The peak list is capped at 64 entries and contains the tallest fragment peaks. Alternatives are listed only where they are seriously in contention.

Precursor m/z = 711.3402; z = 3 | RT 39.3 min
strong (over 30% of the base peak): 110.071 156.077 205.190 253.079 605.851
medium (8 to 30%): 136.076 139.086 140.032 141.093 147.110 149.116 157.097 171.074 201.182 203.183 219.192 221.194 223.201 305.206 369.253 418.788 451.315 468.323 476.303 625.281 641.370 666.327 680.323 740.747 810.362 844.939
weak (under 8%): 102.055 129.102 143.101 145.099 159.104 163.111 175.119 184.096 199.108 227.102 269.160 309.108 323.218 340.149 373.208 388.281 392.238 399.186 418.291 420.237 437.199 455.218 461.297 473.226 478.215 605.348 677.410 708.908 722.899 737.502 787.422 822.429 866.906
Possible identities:
- [iTRAQ8plex]-SQGGTSLDDGHMELMLH | 0.55
Identified fragments:
102.055: immonium E
110.071: immonium H
156.077: y1
269.160: y2
392.238: b1
680.323: b11++
810.362: b13++
822.429: b6
866.906: b14++

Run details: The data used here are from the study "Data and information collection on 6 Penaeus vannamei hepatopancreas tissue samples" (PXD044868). Sample: Penaeus vannamei. Recorded for this sample: material: hepatopancreas; treatment: white spot syndrome virus infection; time: 12 h post infection. Proteolysis was carried out with trypsin. The peptides were measured on Q Exactive HF.